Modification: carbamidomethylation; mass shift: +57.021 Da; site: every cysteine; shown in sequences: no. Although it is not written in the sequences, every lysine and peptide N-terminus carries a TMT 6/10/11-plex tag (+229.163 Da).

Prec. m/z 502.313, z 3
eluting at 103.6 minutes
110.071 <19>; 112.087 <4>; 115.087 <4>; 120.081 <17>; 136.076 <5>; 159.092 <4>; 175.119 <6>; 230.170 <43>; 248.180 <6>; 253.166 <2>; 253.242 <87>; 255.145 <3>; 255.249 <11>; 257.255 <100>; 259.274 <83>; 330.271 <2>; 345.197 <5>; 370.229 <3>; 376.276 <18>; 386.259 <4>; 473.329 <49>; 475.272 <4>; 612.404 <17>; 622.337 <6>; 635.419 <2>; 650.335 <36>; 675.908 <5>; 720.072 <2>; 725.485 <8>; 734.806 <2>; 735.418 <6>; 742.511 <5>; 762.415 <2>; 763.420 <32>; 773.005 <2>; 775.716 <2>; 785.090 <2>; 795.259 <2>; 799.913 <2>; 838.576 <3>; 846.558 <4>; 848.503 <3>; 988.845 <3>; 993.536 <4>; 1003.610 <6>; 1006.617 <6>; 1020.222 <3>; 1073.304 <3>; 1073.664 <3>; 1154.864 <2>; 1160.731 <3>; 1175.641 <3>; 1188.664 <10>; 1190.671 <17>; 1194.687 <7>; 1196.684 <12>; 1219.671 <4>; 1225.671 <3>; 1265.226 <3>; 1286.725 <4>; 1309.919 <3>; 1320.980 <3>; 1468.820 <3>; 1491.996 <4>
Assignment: DGTFLIRPK (prob. 98%)
PTMs: only the fixed ones
Molecular formula: C64[13C]8H119N15[15N]2O17
Monoisotopic mass: 1503.9179 Da
Matched intensity: 34%
Protein: Phosphoinositide-3-kinase, regulatory subunit (MGAL_10B072338, A0A8B6DN75)
Position in protein: 812-820
Species: Mytilus galloprovincialis
Observed mass: 1503.917 Da
Order not fixed by the main ion series: G2-F4, I6-R7
Peak identities: 112.087 Imm-R-17 | 120.081 Imm-F | 230.170 intact tag | 345.197 b1 | 376.276 y1 | 473.329 y2 | 475.272 a3 | 612.404 y3-17 | 622.337 a4 | 650.335 b4 | 725.485 y4-17 | 742.511 y4 | 763.420 b5 | 838.576 y5-17 | 1160.731 y8

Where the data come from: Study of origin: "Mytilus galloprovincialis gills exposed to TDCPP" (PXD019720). Source organism: Mytilus galloprovincialis. Sample conditions: run type: fraction series; material: gills; mixed conditions: control, solvent control (acetone) and TDCPP 10 µg/L at 7 and 28 days; extract: high pH reversed-phase peptide fraction; fraction: fraction 7. Digestion enzyme: trypsin. MS/MS acquired on LTQ Orbitrap Elite.